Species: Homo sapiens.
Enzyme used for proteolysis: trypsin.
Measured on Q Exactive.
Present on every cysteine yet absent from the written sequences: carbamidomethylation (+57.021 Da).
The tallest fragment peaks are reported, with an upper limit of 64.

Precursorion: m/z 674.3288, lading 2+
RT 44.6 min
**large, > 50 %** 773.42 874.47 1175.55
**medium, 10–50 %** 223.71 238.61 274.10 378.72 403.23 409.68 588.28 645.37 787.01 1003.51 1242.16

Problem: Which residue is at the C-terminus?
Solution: Arginine (R).

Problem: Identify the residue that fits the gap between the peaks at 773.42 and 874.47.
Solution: The match is threonine (T): gap 101.05, residue mass 101.05.

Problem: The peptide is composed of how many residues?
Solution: 12 residues.

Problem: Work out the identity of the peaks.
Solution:
403.23 → y3
645.37 → y4
773.42 → y6
874.47 → y7
1003.51 → y8
1175.55 → y10
588.28 → y10 2+
274.10 → internal-TGD

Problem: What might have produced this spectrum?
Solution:
1) ATGDETGAK[GG]VER	0.99

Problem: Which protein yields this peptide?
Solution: Small ribosomal subunit protein eS1 (RPS3A, P61247), residues 241 to 252.